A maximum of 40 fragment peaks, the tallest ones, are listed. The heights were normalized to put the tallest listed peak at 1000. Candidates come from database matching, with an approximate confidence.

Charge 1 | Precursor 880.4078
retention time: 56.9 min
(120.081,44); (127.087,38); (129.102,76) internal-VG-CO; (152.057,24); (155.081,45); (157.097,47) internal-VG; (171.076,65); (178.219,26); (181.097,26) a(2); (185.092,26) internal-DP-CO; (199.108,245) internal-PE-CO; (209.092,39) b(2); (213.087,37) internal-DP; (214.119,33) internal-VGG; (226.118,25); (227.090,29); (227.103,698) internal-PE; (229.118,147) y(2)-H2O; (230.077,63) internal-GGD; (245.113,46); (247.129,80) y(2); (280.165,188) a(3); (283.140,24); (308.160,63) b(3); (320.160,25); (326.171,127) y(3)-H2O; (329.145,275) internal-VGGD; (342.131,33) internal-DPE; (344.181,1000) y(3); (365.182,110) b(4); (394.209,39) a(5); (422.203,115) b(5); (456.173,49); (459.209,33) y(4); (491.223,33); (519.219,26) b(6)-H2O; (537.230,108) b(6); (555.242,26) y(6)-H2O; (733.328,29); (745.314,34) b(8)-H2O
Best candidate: (-17.03)-QPVGGDPEV
Estimated probability: 99%
Elemental formula: C38H57N9O15 | Precursor mass error: +3.5 ppm | Cleavages seen: 6 of 8 | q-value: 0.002

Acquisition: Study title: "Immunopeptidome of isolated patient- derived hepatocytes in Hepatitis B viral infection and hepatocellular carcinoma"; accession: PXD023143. Sample source (organism): Homo sapiens. Conditions of this sample: extract: HLA-I bound peptides (immunoprecipitation). No digest: the peptides were measured without adding a protease. Instrument: Orbitrap Fusion Lumos (fragmentation by HCD).